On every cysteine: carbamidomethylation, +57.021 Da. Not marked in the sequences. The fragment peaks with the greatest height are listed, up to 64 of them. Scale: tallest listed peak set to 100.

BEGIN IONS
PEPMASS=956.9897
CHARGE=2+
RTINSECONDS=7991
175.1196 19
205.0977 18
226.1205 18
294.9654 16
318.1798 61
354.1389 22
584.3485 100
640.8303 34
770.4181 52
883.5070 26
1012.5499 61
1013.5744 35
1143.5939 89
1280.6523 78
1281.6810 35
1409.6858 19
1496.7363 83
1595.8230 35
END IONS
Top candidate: GFIVSEHMELWPQALR, very high, 99%
Modified residues: none
Chemical formula: C88H133N23O23S
Theoretical neutral mass: 1911.9665 Da
Share of listed intensity explained: 87%
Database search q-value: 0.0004
Observed mass: 1911.965 Da
Identified fragments:
175.1196 y1
205.0977 b2
318.1798 b3
354.1389 internal-SEH
584.3485 y5
640.8303 y10²⁺
770.4181 y6
883.5070 y7
1012.5499 y8
1143.5939 y9
1280.6523 y10
1409.6858 y11
1496.7363 y12
1595.8230 y13

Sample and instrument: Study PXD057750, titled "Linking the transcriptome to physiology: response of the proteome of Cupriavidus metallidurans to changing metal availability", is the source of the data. Species sampled: Cupriavidus metallidurans CH34. Recorded for this sample: medium: Tris-buffered mineral salt medium with sodium gluconate. Enzyme: trypsin. Data were collected with HCD fragmentation on Orbitrap Exploris 480.